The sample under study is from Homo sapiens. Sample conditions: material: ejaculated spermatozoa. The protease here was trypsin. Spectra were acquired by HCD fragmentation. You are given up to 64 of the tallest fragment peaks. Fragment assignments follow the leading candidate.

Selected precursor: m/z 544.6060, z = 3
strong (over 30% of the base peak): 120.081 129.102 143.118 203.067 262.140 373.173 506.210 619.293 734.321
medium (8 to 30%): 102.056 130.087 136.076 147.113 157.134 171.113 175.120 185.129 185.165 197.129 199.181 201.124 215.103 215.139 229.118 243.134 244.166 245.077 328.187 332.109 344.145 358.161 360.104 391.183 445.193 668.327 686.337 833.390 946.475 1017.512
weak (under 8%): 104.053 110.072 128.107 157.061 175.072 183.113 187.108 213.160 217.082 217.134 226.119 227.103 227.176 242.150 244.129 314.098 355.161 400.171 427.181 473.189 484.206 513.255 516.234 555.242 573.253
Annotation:
ion	m/z
a(2)	143.118
y(6)	734.321
y(2)	262.140
y(1)-H2O	129.102
y(5)	619.293
y(4)	506.210
b(4)	373.173
int(SD)	203.067
int(LS)	201.124
y(7)	833.390
int(DE)	245.077
y(1)	147.113
int(SDE)	332.109
b(2)	171.113
int(DL)	229.118
y(3)	391.183
y(1)-NH3	130.087
int(DLD)	344.145
int(LV-CO)	185.165
int(LA)	185.129
y(8)	946.475
int(DEL)	358.161
int(DED)	360.104
int(LSDE)	445.193
imm E	102.056
b(7)-H2O	668.327
int(LA-CO)	157.134
int(EL)	243.134
int(EL-CO)	215.139
y(9)	1017.512
int(VD)	215.103
int(LVD)	328.187
b(7)	686.337
int(DE-CO)	217.082
int(DLDE)	473.189
y(2)-H2O	244.129
b(4)-H2O	355.161
int(SD-CO)	175.072
int(LV)	213.160
int(VD-CO)	187.108
int(SDE-H2O)	314.098
int(LS-H2O)	183.113
b(5)-H2O	484.206
Match: GLSDELALVDLDEDK (high)
Mass error: +1.5 ppm
Share of listed intensity explained: 81%
Protein match: L-lactate dehydrogenase A-like 6B (LDHAL6B, Q9BYZ2)
Taxon: Homo sapiens
Residues whose order the peaks leave open: G1-L2, S3-D4, E5-L6